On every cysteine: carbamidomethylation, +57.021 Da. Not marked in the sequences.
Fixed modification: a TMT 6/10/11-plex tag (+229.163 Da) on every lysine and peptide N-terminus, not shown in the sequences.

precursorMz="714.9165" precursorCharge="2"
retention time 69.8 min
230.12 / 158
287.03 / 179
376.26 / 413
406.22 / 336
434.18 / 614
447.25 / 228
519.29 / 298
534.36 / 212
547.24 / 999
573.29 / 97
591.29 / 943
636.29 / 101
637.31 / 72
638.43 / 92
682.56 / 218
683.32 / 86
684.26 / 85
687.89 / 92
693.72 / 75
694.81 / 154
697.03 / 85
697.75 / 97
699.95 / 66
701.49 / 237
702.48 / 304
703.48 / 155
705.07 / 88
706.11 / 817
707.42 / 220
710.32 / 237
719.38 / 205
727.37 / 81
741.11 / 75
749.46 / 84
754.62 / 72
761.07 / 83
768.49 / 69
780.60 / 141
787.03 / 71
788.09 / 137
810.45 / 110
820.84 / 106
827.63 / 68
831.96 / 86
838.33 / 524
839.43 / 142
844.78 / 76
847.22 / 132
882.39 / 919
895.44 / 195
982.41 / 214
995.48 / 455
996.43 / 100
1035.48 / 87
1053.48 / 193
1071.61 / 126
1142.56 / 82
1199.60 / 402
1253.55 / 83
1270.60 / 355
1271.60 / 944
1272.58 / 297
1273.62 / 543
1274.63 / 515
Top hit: GFIYQGSAK (near certain, 99%)
Chemical formula: C61[13C]8H107N13[15N]2O17; Monoisotopic mass: 1427.8178 Da; Error: +0.4 ppm; Bond coverage: 8 of 8; Protein: Protein-glutamine gamma-glutamyltransferase 2 (TGM2, P21980); Location: 165-173; Taxon: Homo sapiens; Neutral mass: 1427.818 Da
Marked peaks:
- b1, 287.03
- y1, 376.26
- a2, 406.22
- b2, 434.18
- y2, 447.25
- a3, 519.29
- y3, 534.36
- b3, 547.24
- y4-18, 573.29
- y4, 591.29
- precursor-18(2+), 706.11
- b4, 710.32
- y5, 719.38
- b5, 838.33
- b5+i, 839.43
- y6, 882.39
- b6, 895.44
- b7, 982.41
- y7, 995.48
- y7+i, 996.43
- b8-18, 1035.48
- b8, 1053.48
- y8, 1142.56

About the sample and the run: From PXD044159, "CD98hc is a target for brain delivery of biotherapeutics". Species of origin: Homo sapiens. Protease: trypsin. Acquisition: CID on Orbitrap Fusion. The fragment scans are low resolution (about ±0.5 m/z).